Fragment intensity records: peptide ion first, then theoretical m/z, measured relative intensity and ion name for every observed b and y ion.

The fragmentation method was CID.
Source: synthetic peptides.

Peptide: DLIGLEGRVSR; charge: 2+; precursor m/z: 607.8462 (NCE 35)
peak 175.119 / 20 = y1
peak 229.118 / 40 = b2
peak 262.151 / 10 = y2
peak 287.675 / 50 = y5++
peak 361.219 / 20 = y3
peak 399.224 / 40 = b4
peak 437.249 / 50 = y8++
peak 493.791 / 80 = y9++
peak 512.308 / 10 = b5
peak 550.333 / 999 = y10++
peak 574.342 / 60 = y5
peak 703.385 / 30 = y6
peak 816.469 / 10 = y7
peak 854.473 / 20 = b8
peak 873.490 / 40 = y8
peak 953.541 / 20 = b9
peak 1040.573 / 60 = b10

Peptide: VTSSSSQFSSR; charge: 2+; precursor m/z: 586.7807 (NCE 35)
peak 175.119 / 20 = y1
peak 201.123 / 190 = b2
peak 262.151 / 90 = y2
peak 288.155 / 20 = b3
peak 349.183 / 230 = y3
peak 375.187 / 40 = b4
peak 399.691 / 30 = y7++
peak 443.207 / 30 = y8++
peak 462.219 / 50 = b5
peak 486.723 / 509 = y9++
peak 496.251 / 460 = y4
peak 537.247 / 220 = y10++
peak 549.251 / 40 = b6
peak 624.310 / 300 = y5
peak 677.310 / 100 = b7
peak 711.342 / 400 = y6
peak 798.374 / 330 = y7
peak 824.378 / 80 = b8
peak 885.406 / 230 = y8
peak 911.411 / 50 = b9
peak 972.438 / 999 = y9
peak 998.443 / 20 = b10
peak 1073.486 / 40 = y10

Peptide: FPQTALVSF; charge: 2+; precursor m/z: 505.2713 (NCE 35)
peak 166.086 / 866 = y1
peak 245.128 / 322 = b2
peak 253.118 / 566 = y2
peak 352.187 / 677 = y3
peak 373.187 / 67 = b3
peak 465.271 / 222 = y4
peak 474.235 / 400 = b4
peak 536.308 / 33 = y5
peak 545.272 / 89 = b5
peak 637.356 / 33 = y6
peak 658.356 / 999 = b6
peak 757.424 / 833 = b7
peak 765.414 / 577 = y7
peak 844.456 / 932 = b8
peak 862.467 / 244 = y8

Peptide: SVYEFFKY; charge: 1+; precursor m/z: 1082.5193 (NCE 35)
peak 310.176 / 89 = y2
peak 350.171 / 67 = b3
peak 457.245 / 511 = y3
peak 479.214 / 511 = b4
peak 604.313 / 688 = y4
peak 626.282 / 843 = b5
peak 733.356 / 377 = y5
peak 773.350 / 999 = b6
peak 896.419 / 843 = y6
peak 901.445 / 200 = b7

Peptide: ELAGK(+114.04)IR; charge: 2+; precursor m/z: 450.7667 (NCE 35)
peak 175.119 / 619 = y1
peak 243.134 / 470 = b2
peak 288.203 / 589 = y2
peak 294.185 / 70 = y4++
peak 307.169 / 10 = b5++
peak 314.171 / 280 = b3
peak 329.703 / 729 = y5++
peak 363.711 / 70 = b6++
peak 371.193 / 100 = b4
peak 386.245 / 120 = y6++
peak 530.341 / 140 = y3
peak 587.362 / 529 = y4
peak 613.330 / 100 = b5
peak 658.399 / 999 = y5
peak 726.414 / 230 = b6

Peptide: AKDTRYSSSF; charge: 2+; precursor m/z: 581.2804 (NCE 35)
peak 166.086 / 27 = y1
peak 200.139 / 178 = b2
peak 253.118 / 110 = y2
peak 315.166 / 137 = b3
peak 340.150 / 68 = y3
peak 368.193 / 27 = b6++
peak 411.709 / 41 = b7++
peak 416.214 / 41 = b4
peak 427.182 / 41 = y4
peak 455.225 / 68 = b8++
peak 481.714 / 14 = y8++
peak 498.741 / 698 = b9++
peak 545.762 / 356 = y9++
peak 572.315 / 999 = b5
peak 590.246 / 14 = y5
peak 735.378 / 123 = b6
peak 746.347 / 27 = y6
peak 822.410 / 164 = b7
peak 847.394 / 424 = y7
peak 909.442 / 96 = b8
peak 962.421 / 821 = y8
peak 996.474 / 68 = b9

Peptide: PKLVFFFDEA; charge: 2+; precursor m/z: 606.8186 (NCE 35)
peak 219.098 / 70 = y2
peak 226.155 / 100 = b2
peak 334.124 / 120 = y3
peak 339.239 / 80 = b3
peak 366.726 / 10 = b6++
peak 438.307 / 659 = b4
peak 440.260 / 40 = b7++
peak 481.193 / 350 = y4
peak 497.773 / 440 = b8++
peak 558.292 / 160 = y9++
peak 562.295 / 999 = b9++
peak 585.376 / 819 = b5
peak 628.261 / 340 = y5
peak 732.444 / 919 = b6
peak 775.330 / 639 = y6
peak 874.398 / 60 = y7
peak 879.513 / 549 = b7
peak 987.482 / 110 = y8
peak 994.540 / 569 = b8
peak 1115.577 / 40 = y9
peak 1123.582 / 50 = b9

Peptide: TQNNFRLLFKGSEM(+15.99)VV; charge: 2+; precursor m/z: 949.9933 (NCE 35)
peak 631.854 / 549 = b10++
peak 647.863 / 150 = y11++
peak 660.365 / 100 = b11++
peak 703.881 / 150 = b12++
peak 761.369 / 200 = b6
peak 765.381 / 300 = y7
peak 768.402 / 250 = b13++
peak 778.419 / 50 = y13++
peak 835.440 / 150 = y14++
peak 841.920 / 150 = b14++
peak 874.453 / 200 = b7
peak 891.454 / 400 = b15++
peak 912.450 / 300 = y8
peak 987.537 / 749 = b8
peak 1134.605 / 849 = b9
peak 1262.700 / 999 = b10
peak 1319.722 / 100 = b11
peak 1535.797 / 100 = b13

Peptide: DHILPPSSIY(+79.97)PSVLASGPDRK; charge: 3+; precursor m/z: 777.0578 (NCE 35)
peak 253.093 / 230 = b2
peak 303.214 / 50 = y2
peak 330.177 / 10 = y6++
peak 365.696 / 10 = y7++
peak 366.177 / 569 = b3
peak 422.238 / 10 = y8++
peak 479.261 / 380 = b4
peak 480.761 / 80 = b9++
peak 515.294 / 20 = y4
peak 563.814 / 70 = y11++
peak 572.315 / 40 = y5
peak 576.314 / 20 = b5
peak 602.276 / 10 = b10++
peak 659.347 / 50 = y6
peak 685.329 / 30 = y12++
peak 730.384 / 60 = y7
peak 741.871 / 20 = y13++
peak 743.853 / 20 = b13++
peak 760.399 / 20 = b7
peak 785.387 / 10 = y14++
peak 800.395 / 10 = b14++
peak 828.903 / 80 = y15++
peak 835.913 / 20 = b15++
peak 843.468 / 40 = y8
peak 847.431 / 20 = b8
peak 877.430 / 450 = y16++
peak 879.429 / 20 = b16++
peak 907.940 / 60 = b17++
peak 925.956 / 999 = y17++
peak 942.537 / 10 = y9
peak 960.515 / 20 = b9
peak 982.498 / 559 = y18++
peak 1013.980 / 10 = b19++
peak 1039.040 / 230 = y19++
peak 1126.621 / 60 = y11
peak 1203.545 / 30 = b10
peak 1369.651 / 20 = y12

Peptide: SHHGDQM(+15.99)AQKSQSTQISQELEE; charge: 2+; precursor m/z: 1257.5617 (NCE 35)
peak 519.230 / 20 = y4
peak 534.206 / 180 = b5
peak 647.288 / 40 = y5
peak 662.264 / 30 = b6
peak 719.810 / 20 = b13++
peak 734.320 / 130 = y6
peak 770.334 / 20 = b14++
peak 809.299 / 70 = b7
peak 817.897 / 20 = y14++
peak 834.363 / 30 = b15++
peak 847.404 / 80 = y7
peak 880.337 / 100 = b8
peak 890.905 / 130 = b16++
peak 926.933 / 20 = y16++
peak 934.421 / 40 = b17++
peak 975.463 / 80 = y8
peak 990.963 / 40 = y17++
peak 998.451 / 240 = b18++
peak 1008.395 / 240 = b9
peak 1048.476 / 20 = y18++
peak 1062.972 / 470 = b19++
peak 1076.511 / 70 = y9
peak 1076.987 / 50 = y19++
peak 1119.514 / 539 = b20++
peak 1136.490 / 500 = b10
peak 1145.516 / 799 = y20++
peak 1163.543 / 70 = y10
peak 1184.035 / 999 = b21++
peak 1214.046 / 50 = y21++
peak 1223.522 / 30 = b11
peak 1291.601 / 30 = y11
peak 1351.581 / 180 = b12
peak 1378.633 / 140 = y12
peak 1438.613 / 60 = b13
peak 1506.728 / 200 = y13
peak 1539.661 / 90 = b14
peak 1634.787 / 50 = y14
peak 1667.719 / 150 = b15
peak 1705.824 / 80 = y15
peak 1780.803 / 370 = b16
peak 1852.859 / 40 = y16
peak 1867.835 / 30 = b17
peak 1980.918 / 150 = y17

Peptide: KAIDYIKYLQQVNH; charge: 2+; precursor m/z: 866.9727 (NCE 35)
peak 270.120 / 180 = y2
peak 313.223 / 80 = b3
peak 369.188 / 110 = y3
peak 428.250 / 410 = b4
peak 497.247 / 110 = y4
peak 498.282 / 20 = b8++
peak 515.277 / 20 = y8++
peak 571.819 / 20 = y9++
peak 591.314 / 330 = b5
peak 618.853 / 20 = b10++
peak 625.305 / 180 = y5
peak 653.351 / 50 = y10++
peak 682.882 / 50 = b11++
peak 704.398 / 839 = b6
peak 710.865 / 50 = y11++
peak 732.417 / 160 = b12++
peak 738.389 / 470 = y6
peak 767.407 / 290 = y12++
peak 789.438 / 400 = b13++
peak 802.925 / 450 = y13++
peak 832.493 / 539 = b7
peak 901.453 / 899 = y7
peak 995.556 / 360 = b8
peak 1029.548 / 999 = y8
peak 1108.640 / 709 = b9
peak 1142.632 / 420 = y9
peak 1236.699 / 430 = b10
peak 1305.695 / 659 = y10
peak 1364.757 / 280 = b11
peak 1420.722 / 200 = y11
peak 1463.826 / 819 = b12
peak 1533.806 / 30 = y12
peak 1577.869 / 460 = b13
peak 1604.843 / 20 = y13

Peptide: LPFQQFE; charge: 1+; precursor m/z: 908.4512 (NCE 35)
peak 295.129 / 80 = y2
peak 358.213 / 80 = b3
peak 423.187 / 80 = y3
peak 486.271 / 529 = b4
peak 551.246 / 190 = y4
peak 614.330 / 999 = b5
peak 698.314 / 140 = y5
peak 761.398 / 949 = b6
peak 795.367 / 629 = y6